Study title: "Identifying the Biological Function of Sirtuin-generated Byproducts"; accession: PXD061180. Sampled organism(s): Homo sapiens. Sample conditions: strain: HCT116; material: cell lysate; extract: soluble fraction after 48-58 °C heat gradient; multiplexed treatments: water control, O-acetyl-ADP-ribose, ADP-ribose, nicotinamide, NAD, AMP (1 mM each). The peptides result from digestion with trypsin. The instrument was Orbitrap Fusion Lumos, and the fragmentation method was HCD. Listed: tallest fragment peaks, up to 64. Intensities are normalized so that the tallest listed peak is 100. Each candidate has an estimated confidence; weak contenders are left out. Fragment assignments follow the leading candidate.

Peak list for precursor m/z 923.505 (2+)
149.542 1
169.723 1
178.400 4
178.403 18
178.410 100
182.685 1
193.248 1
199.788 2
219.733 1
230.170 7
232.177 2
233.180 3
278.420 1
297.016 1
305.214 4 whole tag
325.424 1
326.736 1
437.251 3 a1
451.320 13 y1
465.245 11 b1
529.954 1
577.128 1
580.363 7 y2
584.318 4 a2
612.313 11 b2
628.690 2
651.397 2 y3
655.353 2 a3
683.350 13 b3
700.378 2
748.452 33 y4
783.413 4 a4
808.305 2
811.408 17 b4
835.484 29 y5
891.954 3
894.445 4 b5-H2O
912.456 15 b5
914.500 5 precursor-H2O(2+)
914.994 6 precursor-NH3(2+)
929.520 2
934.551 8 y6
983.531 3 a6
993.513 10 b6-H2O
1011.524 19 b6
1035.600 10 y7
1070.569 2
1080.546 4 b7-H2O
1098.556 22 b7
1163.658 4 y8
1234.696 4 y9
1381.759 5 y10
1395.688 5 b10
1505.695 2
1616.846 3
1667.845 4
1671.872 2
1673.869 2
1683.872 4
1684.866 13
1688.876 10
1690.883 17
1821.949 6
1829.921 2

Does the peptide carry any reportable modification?
Yes, modified as follows: a TMTpro tag on the N-terminus, carbamidomethylation on C1 and a TMTpro tag on K11.

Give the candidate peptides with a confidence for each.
{"(+304.21)-C(+57.02)FAQTVSPAEK(+304.21)": "secure"}

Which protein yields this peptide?
Fascin (FSCN1, Q16658), residues 121 to 131.

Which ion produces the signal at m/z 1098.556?
You are looking at b7 at m/z 1098.556, which corresponds to the first 7 residues (CFAQTVS), charge 1+.